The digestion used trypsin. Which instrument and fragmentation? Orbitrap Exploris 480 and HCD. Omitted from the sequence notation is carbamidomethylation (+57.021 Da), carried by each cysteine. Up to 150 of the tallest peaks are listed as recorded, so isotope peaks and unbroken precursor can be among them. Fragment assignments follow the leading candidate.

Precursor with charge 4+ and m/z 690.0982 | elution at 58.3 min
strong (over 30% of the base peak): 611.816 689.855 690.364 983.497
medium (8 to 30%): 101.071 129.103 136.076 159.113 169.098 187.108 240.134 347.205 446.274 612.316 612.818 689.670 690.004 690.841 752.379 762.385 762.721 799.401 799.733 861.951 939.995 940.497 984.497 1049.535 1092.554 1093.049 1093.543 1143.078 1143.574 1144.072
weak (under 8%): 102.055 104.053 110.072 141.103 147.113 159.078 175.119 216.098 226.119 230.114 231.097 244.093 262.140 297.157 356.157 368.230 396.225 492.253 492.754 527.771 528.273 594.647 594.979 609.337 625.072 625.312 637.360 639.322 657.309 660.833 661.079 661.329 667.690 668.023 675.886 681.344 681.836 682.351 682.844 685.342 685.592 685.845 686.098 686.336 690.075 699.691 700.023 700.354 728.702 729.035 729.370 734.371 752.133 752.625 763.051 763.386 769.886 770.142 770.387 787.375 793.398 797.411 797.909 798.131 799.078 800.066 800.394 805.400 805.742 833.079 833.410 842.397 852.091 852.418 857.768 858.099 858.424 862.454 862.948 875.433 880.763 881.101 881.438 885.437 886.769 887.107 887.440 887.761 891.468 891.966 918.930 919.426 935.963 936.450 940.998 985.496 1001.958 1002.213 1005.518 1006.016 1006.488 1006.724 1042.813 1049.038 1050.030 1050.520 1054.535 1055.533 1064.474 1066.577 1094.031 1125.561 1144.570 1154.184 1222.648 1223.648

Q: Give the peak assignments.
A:
136.076: immonium Y
129.103: y1-H2O
939.995: y17²⁺
1143.574: y21²⁺ 13C
1093.049: y20²⁺ 13C
159.113: a2
940.497: y17²⁺ 13C
187.108: b2
1143.078: y21²⁺
169.098: b2-H2O
1092.554: y20²⁺
762.721: y21³⁺ 13C
1049.535: y19²⁺ 13C
752.379: y6
101.071: immonium Q
762.385: y21³⁺
1093.543: y20²⁺ 13C2
1144.072: y21²⁺ 13C2
861.951: y15²⁺
862.454: y15²⁺ 13C
1049.038: y19²⁺
728.702: y20³⁺
940.998: y17²⁺ 13C2
729.035: y20³⁺ 13C
887.440: y25³⁺ 13C2
887.107: y25³⁺ 13C
858.099: y24³⁺ 13C
1050.030: y19²⁺ 13C2
763.051: y21³⁺ 13C2
1005.518: y18²⁺
886.769: y25³⁺
147.113: y1
102.055: immonium E
685.845: p-NH3⁴⁺
226.119: b3-H2O
1006.016: y18²⁺ 13C
729.370: y20³⁺ 13C2
262.140: y2
1144.570: y21²⁺ 13C3
686.098: p-NH3⁴⁺ 13C
700.023: y19³⁺ 13C
685.592: p-H2O⁴⁺
857.768: y24³⁺
699.691: y19³⁺
1066.577: y9
763.386: y21³⁺ 13C3
104.053: immonium M
700.354: y19³⁺ 13C2
862.948: y15²⁺ 13C2
637.360: y5
675.886: y12²⁺
734.371: y6-H2O

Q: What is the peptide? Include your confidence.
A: VSGTQTSSMGVEQDKGVSVKDYLVDK [0.99]

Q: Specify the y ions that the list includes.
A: y1, y2, y5, y6, y9, y12, y15, y17, y18, y19, y20, y21, y24 and y25.

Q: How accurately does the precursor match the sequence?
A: The deviation from the calculated m/z of 690.0957 is +3.6 ppm.

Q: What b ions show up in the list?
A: b2.